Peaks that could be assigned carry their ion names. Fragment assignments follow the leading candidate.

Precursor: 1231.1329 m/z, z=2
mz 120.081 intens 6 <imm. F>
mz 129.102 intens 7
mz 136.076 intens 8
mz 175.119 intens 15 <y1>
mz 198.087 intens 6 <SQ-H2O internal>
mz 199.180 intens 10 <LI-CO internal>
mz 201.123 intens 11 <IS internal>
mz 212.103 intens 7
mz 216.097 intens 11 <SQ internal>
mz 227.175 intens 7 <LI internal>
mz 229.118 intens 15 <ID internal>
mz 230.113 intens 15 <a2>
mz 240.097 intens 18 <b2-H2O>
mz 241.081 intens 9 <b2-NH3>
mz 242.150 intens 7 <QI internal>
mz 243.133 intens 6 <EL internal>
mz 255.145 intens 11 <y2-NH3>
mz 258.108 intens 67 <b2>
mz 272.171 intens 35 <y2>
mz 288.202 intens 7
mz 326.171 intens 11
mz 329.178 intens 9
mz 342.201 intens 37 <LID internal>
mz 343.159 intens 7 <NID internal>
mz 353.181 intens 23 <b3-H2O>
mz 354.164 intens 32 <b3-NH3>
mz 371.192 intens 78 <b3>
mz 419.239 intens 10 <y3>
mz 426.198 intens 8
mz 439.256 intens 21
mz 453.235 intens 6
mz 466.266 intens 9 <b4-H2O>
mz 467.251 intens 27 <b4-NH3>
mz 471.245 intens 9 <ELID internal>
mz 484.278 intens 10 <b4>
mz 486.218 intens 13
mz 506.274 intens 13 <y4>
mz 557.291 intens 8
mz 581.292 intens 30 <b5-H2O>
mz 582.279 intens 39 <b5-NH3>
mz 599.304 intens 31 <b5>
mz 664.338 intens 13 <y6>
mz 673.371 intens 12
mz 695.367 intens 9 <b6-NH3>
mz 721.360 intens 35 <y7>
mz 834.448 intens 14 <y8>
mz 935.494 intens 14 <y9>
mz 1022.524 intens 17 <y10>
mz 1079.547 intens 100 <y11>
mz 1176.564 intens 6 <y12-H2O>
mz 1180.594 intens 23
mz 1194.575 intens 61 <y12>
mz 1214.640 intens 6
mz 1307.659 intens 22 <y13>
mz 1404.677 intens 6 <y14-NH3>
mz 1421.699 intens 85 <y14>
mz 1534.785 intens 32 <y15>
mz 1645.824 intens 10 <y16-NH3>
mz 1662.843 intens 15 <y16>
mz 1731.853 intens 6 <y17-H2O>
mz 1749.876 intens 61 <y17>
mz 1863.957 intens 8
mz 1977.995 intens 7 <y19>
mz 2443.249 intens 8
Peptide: QELIDISQINIDGSTLGGTSFPR
Conf.: confident
Mods: none
Theoretical neutral mass: 2460.2496 Da
Cleavages seen: 20 of 22
Residues whose order the peaks leave open: Q1-E2, G18-T19

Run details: Organisms in this study: Spodoptera frugiperda and Trichoplusia ni. Recorded for this sample: strain: Sf21; material: cells; extract: tryptic peptides, high pH reversed-phase prefractionated; method: MaxQuant Andromeda peak list, HCD FTMS. Peptides were generated by digestion with trypsin. Fragments with a clear isotope pattern were recalculated as singly charged ions.